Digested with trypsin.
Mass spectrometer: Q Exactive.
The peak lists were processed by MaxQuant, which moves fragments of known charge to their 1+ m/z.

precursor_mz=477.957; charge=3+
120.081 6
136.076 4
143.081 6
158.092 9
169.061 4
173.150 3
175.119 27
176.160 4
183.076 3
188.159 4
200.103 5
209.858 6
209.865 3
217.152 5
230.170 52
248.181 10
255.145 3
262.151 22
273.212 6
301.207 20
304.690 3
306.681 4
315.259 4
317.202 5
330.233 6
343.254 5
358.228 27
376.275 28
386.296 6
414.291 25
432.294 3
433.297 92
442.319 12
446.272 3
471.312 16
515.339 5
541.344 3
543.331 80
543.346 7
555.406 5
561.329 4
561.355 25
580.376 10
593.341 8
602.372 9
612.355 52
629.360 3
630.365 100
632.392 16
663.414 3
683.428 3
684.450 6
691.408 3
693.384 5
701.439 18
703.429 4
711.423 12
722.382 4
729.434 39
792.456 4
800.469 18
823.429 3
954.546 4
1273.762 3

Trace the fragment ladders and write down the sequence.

With a charge of 3+, the precursor at m/z 477.957 amounts to 1430.849 Da as a neutral molecule.

Here is the y series, read from the C-terminus and starting from water plus a proton (19.018):
y1 376.275: +357.257 = K(+229.16)
y2 433.297: +57.022 = G
y3 561.355: +128.058 = Q
y4 632.392: +71.037 = A
y5 703.429: +71.037 = A
From the last y ion to the intact peptide (MH+): 728.43 = a gap, not read here

Beginning at a proton (1.007), read the b ions from the N-terminus:
b1 301.207: +300.200 = A with the terminal +229.16
b2 414.291: +113.084 = L/I
b3 543.331: +129.040 = E
b4 630.365: +87.034 = S
b5 729.434: +99.069 = V
b6 800.469: +71.035 = A

Match: [TMT6plex]-AIESVAAQGK[TMT6plex], calculated mass 1430.850 Da. The masses do not tell L from I, so that choice is not read from the ladders.

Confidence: 0.99
Assignments:
630.365 b4
433.297 y2
543.331 b3
230.170 whole tag
612.355 b4-H2O
729.434 b5
376.275 y1
414.291 b2
561.355 y3
301.207 b1
701.439 a5
800.469 b6
632.392 y4
711.423 b5-H2O
602.372 a4
543.346 y3-H2O
273.212 a1
386.296 a2
143.081 internal-AA
200.103 internal-AQ
515.339 a3
217.152 y2++
703.429 y5